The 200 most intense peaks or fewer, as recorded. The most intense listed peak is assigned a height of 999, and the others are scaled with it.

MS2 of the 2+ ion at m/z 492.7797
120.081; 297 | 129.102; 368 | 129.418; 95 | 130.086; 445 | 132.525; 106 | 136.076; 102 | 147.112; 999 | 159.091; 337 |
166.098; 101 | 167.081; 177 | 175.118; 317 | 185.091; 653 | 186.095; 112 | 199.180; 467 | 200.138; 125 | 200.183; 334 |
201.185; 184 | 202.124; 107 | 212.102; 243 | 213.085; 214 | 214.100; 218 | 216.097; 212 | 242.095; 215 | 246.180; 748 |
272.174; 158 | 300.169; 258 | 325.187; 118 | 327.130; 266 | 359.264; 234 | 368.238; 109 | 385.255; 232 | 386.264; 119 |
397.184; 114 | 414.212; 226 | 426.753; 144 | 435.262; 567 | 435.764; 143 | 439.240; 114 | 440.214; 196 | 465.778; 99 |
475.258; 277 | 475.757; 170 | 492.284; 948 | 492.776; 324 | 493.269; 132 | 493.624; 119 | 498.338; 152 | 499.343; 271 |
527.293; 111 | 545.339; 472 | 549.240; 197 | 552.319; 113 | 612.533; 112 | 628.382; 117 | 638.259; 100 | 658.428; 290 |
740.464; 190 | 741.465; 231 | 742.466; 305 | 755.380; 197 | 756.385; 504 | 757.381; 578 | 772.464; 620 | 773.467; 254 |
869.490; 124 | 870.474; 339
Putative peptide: DPNLWIVK - near certain, 99%
Modifications: none
Monoisotopic mass: 983.5440 Da
Matched intensity: 49%
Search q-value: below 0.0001
Source protein: Transcription elongation factor SPT5 (spt-5, Q21338)
Residues: 182-189
Observed mass: 983.545 Da
Order taken from the database: none
Assignments: 147.11 (y1) | 246.18 (y2) | 359.26 (y3) | 545.34 (y4) | 658.43 (y5) | 772.46 (y6) | 435.26 (y7²⁺) | 213.09 (b2) | 327.13 (b3) | 440.21 (b4) | 129.10 (y1-H2O) | 130.09 (y1-NH3) | 426.75 (y7-NH3²⁺) | 185.09 (a2) | 492.78 (prec²⁺) | 212.10 (internal-PN) | 272.17 (internal-LW-CO) | 300.17 (internal-LW) | 325.19 (internal-PNL) | 414.21 (internal-NLW) | 527.29 (internal-NLWI) | 159.09 (immonium W) | 186.10 (a2+i) | 435.76 (y7²⁺+i) | 773.47 (y6+i)

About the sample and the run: Species: Caenorhabditis elegans. The sample was digested using trypsin. MS2 spectra: HCD, acquired on Orbitrap Exploris 480.